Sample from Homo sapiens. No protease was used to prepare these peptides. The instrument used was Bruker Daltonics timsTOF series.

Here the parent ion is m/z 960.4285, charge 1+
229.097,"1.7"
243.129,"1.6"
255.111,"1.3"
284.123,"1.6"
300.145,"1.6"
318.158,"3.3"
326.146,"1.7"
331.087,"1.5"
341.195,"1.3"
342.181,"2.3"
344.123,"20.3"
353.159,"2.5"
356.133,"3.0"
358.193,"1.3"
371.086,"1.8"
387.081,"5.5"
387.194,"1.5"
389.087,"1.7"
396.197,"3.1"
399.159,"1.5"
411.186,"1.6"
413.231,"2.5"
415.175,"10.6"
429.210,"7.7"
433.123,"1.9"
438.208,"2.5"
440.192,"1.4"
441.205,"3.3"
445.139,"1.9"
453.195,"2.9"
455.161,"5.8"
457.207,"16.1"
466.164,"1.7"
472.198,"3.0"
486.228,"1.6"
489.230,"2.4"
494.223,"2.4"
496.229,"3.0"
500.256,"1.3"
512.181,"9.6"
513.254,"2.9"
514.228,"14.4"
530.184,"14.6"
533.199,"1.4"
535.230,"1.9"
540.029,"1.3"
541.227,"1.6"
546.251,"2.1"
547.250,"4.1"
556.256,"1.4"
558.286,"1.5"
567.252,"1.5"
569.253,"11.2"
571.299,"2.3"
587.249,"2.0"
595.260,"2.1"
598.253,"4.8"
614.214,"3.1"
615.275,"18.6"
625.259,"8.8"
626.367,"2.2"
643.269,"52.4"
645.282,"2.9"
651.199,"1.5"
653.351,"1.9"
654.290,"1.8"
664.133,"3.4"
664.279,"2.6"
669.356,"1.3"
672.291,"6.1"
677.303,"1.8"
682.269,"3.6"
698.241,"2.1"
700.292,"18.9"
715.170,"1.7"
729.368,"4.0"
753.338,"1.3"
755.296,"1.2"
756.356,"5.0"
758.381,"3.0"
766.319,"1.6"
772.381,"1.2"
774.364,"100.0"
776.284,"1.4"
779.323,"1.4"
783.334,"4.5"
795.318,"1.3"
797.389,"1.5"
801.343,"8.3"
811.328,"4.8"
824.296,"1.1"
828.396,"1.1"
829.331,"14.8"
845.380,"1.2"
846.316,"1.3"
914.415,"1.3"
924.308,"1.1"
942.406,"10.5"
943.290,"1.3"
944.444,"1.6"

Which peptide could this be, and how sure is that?
- GEPMDLGEL	secure

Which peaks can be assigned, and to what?
318.16 = y3 | 677.30 = y6 | 774.36 = y7 | 284.12 = b3 | 530.18 = b5 | 643.27 = b6 | 700.29 = b7 | 829.33 = b8 | 243.13 = y2-H2O | 413.23 = y4-H2O | 756.36 = y7-H2O | 512.18 = b5-H2O | 625.26 = b6-H2O | 682.27 = b7-H2O | 811.33 = b8-H2O | 615.28 = a6 | 672.29 = a7 | 801.34 = a8 | 942.41 = parent-H2O | 229.10 = internal PM | 344.12 = internal PMD | 415.18 = internal DLGE | 457.21 = internal PMDL | 514.23 = internal PMDLG